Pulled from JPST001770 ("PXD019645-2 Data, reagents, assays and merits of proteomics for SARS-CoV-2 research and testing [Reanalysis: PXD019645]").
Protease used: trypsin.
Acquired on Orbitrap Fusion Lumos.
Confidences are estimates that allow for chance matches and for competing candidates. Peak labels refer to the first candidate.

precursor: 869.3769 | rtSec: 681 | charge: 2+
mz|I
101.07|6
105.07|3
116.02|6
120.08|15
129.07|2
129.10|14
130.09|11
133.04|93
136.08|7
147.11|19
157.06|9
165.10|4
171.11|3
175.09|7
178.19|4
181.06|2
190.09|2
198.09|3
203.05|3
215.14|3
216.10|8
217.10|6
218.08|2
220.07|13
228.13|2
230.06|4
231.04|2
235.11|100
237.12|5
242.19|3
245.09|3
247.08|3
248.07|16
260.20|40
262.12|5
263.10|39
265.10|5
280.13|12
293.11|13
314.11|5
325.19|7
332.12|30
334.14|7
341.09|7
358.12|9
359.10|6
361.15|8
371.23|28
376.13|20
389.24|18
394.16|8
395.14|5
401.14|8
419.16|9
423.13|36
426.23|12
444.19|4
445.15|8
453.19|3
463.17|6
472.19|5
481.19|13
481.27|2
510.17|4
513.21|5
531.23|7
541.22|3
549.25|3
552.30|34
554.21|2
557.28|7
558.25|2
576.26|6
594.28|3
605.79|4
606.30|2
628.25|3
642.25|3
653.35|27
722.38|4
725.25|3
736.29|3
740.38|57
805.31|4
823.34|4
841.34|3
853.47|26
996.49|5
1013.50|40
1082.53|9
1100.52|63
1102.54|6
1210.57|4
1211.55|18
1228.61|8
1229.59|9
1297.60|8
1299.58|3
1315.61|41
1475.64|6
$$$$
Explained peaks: 147.11 y1; 260.20 y2; 389.24 y3; 552.30 y4; 653.35 y5; 740.38 y6; 853.47 y7; 1013.50 y8; 1100.52 y9; 1315.61 y11; 1475.64 y12; 263.10 b2; 423.13 b3; 510.17 b4; 725.25 b6; 129.10 y1-H2O; 130.09 y1-NH3; 242.19 y2-H2O; 371.23 y3-H2O; 1082.53 y9-H2O; 1210.57 y10-H2O; 1211.55 y10-NH3; 605.79 y10-H2O^2+; 1297.60 y11-H2O; 245.09 b2-H2O; 235.11 a2; 395.14 a3; 198.09 int SQ-H2O; 216.10 int SQ; 220.07 int C[Carbamidomethyl]S-CO; 230.06 int C[Carbamidomethyl]S-H2O; 248.07 int C[Carbamidomethyl]S; 293.11 int YE; 358.12 int C[Carbamidomethyl]SQ-H2O; 361.15 int SC[Carbamidomethyl]L; 376.13 int C[Carbamidomethyl]SQ; 394.16 int TYE; 481.19 int STYE; 101.07 immonium Q; 120.08 immonium F; 133.04 immonium C(cam); 136.08 immonium Y
Call: DFC[Carbamidomethyl]SQSC[Carbamidomethyl]LSTYELK 0.99
PTMs: carbamidomethylation on C3 and carbamidomethylation on C7; Calculated monoisotopic mass: 1736.7386 Da; Precursor mass error: +0.4 ppm; Share of listed intensity explained: 75%; Bond coverage: 12 of 13; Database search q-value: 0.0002; Precursor neutral mass: 1736.739 Da; Residues whose order the peaks leave open: D1-F2